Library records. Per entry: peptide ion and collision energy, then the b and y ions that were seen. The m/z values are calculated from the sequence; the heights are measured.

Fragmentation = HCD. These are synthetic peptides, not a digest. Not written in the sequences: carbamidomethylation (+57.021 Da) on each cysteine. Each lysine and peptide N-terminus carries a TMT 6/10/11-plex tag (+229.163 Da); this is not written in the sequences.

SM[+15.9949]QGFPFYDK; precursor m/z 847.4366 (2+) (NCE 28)
317.202  9% (b1)
376.276  100% (y1)
464.238  6% (b2)
491.303  14% (y2)
592.296  7% (b3)
649.318  6% (b4)
654.366  9% (y3)
796.386  33% (b5)
801.434  5% (y4)
898.487  61% (y5)
1040.507  5% (b7)
1045.556  6% (y6)
1102.577  11% (y7)
1230.636  3% (y8)
1318.598  18% (b9)

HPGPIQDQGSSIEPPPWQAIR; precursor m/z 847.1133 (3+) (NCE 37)
175.119  10% (y1)
261.155  7% (b3^2)
288.203  2% (y2)
309.682  2% (b4^2)
359.240  4% (y3)
366.224  13% (b5^2)
367.229  77% (b1)
385.719  12% (y6^2)
430.253  13% (b6^2)
434.245  35% (y7^2)
464.282  2% (b2)
482.772  19% (y8^2)
487.299  5% (y4)
487.766  33% (b7^2)
521.303  24% (b3)
551.796  17% (b8^2)
580.307  19% (b9^2)
623.823  7% (b10^2)
667.339  6% (b11^2)
673.378  7% (y5)
731.440  16% (b5)
770.431  23% (y6)
788.402  2% (b13^2)
859.499  10% (b6)
867.484  25% (y7)
964.536  100% (y8)
974.526  12% (b7)
1093.579  13% (y9)
1102.584  2% (b8)
1159.606  2% (b9)
1206.663  4% (y10)
1293.695  5% (y11)
1333.670  2% (b11)
1437.749  3% (y13)

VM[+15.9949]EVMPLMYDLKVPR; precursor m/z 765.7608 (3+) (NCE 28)
175.119  12% (y1)
272.172  19% (y2)
329.239  31% (b1)
371.240  6% (y3)
421.295  100% (y5^2)
478.808  6% (y6^2)
560.340  6% (y7^2)
605.317  12% (b3)
625.860  6% (y8^2)
704.385  19% (b4)
730.928  44% (y10^2)
796.449  12% (y11^2)
835.426  38% (b5)
841.582  19% (y5)
845.983  6% (y12^2)
910.504  6% (y13^2)
956.609  12% (y6)
963.021  6% (b12^2)
984.022  6% (y14^2)
1012.555  12% (b13^2)
1045.562  6% (b7)
1119.672  25% (y7)
1250.713  19% (y8)
1363.797  6% (y9)
1454.693  6% (b10)
1460.850  31% (y10)
1591.890  6% (y11)

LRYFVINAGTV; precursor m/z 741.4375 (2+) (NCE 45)
118.086  29% (y1)
219.134  30% (y2)
343.254  54% (b1)
454.781  68% (b5^2)
499.355  26% (b2)
511.323  44% (b6^2)
568.345  100% (b7^2)
603.863  11% (b8^2)
662.419  16% (b3)
809.487  46% (b4)
908.556  50% (b5)
1021.640  20% (b6)
1135.682  26% (b7)

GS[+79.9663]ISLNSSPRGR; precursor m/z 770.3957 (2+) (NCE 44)
175.119  100% (y1)
232.140  25% (y2)
287.192  48% (b1)
454.190  6% (b2)
485.294  12% (y4)
572.326  3% (y5)
973.517  4% (y9)

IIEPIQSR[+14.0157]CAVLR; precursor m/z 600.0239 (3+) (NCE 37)
175.119  81% (y1)
288.203  7% (y2)
343.254  30% (b1)
387.271  4% (y3)
394.732  2% (y6^2)
438.248  4% (y7^2)
456.338  25% (b2)
458.309  8% (y4)
502.277  2% (y8^2)
558.819  1% (y9^2)
585.381  100% (b3)
590.866  7% (b8^2)
607.345  71% (y10^2)
618.339  23% (y5)
670.882  5% (b9^2)
671.867  9% (y11^2)
682.434  9% (b4)
706.400  24% (b10^2)
728.409  32% (y12^2)
755.934  34% (b11^2)
795.518  15% (b5)
812.476  23% (b12^2)
923.576  3% (b6)

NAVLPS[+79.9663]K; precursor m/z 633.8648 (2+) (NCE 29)
344.213  21% (b1)
376.276  38% (y1)
415.250  35% (b2)
514.319  70% (b3)
543.274  2% (y2)
627.403  100% (b4)
640.327  12% (y3)
753.411  3% (y4)

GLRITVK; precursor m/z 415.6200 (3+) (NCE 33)
238.176  3% (y2^2)
278.692  62% (b3^2)
287.192  7% (b1)
288.700  3% (y3^2)
335.234  3% (b4^2)
376.276  100% (y1)
385.758  10% (b5^2)
400.276  22% (b2)
423.292  3% (y5^2)
435.292  8% (b6^2)
475.344  50% (y2)
479.834  3% (y6^2)
556.377  1% (b3)
576.392  33% (y3)
689.476  11% (y4)

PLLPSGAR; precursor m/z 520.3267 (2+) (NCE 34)
175.119  59% (y1)
246.156  2% (y2)
303.178  3% (y3)
327.223  2% (b1)
390.210  2% (y4)
440.307  42% (b2)
487.262  50% (y5)
553.391  100% (b3)
600.346  20% (y6)
713.430  12% (y7)
737.476  10% (b5)
794.497  19% (b6)
865.534  21% (b7)

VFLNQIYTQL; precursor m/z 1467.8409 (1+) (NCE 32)
260.160  3% (y2)
329.239  56% (b1)
361.208  2% (y3)
476.307  65% (b2)
524.271  1% (y4)
589.391  41% (b3)
703.434  53% (b4)
831.493  100% (b5)
944.577  51% (b6)
1107.640  16% (b7)
1208.688  7% (b8)
1336.746  1% (b9)

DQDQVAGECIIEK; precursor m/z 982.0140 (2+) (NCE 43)
345.197  52% (b1)
376.276  42% (y1)
473.256  16% (b2)
505.318  26% (y2)
588.283  100% (b3)
618.402  15% (y3)
716.341  55% (b4)
731.486  4% (y4)
815.410  23% (b5)
886.447  12% (b6)
891.517  4% (y5)
943.468  5% (b7)
1072.511  7% (b8)
1077.581  3% (y7)
1148.618  2% (y8)
1232.542  3% (b9)
1345.625  1% (b10)

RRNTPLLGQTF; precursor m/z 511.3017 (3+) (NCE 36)
166.086  52% (y1)
267.134  22% (y2)
271.690  1% (b2^2)
328.711  2% (b3^2)
379.235  2% (b4^2)
386.271  2% (b1)
427.762  3% (b5^2)
484.304  41% (b6^2)
540.846  29% (b7^2)
542.372  2% (b2)
569.356  100% (b8^2)
633.386  80% (b9^2)
656.415  1% (b3)
683.909  3% (b10^2)
967.600  2% (b6)
1137.705  2% (b8)